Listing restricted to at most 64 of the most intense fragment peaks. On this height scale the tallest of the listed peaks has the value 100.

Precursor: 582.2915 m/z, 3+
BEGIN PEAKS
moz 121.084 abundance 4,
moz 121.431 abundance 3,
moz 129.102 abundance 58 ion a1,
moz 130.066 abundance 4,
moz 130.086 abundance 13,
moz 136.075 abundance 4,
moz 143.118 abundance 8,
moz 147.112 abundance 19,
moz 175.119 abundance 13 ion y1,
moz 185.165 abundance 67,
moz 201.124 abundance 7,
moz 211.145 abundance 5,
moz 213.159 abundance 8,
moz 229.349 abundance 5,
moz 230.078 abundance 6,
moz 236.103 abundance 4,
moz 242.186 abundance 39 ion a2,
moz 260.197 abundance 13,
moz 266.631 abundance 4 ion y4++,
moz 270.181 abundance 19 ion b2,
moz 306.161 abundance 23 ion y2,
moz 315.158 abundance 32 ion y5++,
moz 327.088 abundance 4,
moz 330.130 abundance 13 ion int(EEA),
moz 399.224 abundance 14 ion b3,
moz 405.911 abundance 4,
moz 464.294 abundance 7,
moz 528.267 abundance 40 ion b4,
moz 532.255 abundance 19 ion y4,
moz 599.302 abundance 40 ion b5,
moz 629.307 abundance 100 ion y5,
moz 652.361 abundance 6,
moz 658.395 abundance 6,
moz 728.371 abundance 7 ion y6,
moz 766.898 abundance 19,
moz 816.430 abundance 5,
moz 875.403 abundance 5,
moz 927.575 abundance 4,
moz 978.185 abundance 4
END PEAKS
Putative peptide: [Carbamidomethyl]-VIEEAPSSFVPPEMR
Confidence: leaning
Other possibilities: none found

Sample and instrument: The sample was sourced from Caenorhabditis elegans. Cleavage enzyme: trypsin. Run on Q Exactive HF, fragmented with HCD.